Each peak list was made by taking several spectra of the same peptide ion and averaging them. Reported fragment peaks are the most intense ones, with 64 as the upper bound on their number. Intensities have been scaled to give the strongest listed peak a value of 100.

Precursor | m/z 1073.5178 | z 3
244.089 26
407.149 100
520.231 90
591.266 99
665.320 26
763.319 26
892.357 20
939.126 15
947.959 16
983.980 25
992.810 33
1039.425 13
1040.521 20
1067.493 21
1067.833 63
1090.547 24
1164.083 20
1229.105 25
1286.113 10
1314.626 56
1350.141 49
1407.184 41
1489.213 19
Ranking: {"NEYLAGDEFTLADLSHLPNSHYIVNTER": "90%"}
Mods: none; Chemical formula: C142H212N38O48; Calculated monoisotopic mass: 3217.5316 Da; Intensity explained: 79%
Assigned peaks: {"b3": 407.149, "b5": 591.266, "b4": 520.231, "prec-NH3+++": 1067.833, "y23++": 1314.626, "y24++": 1350.141, "b2": 244.089, "y11++": 665.320, "b7": 763.319, "y19++": 1090.547, "prec-H2O+++": 1067.493, "y20++": 1164.083, "b8": 892.357, "y16++": 947.959, "b9": 1039.425, "y22++": 1286.113}

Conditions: The biological source of the sample is Zea mays. Fragmentation was done with CID.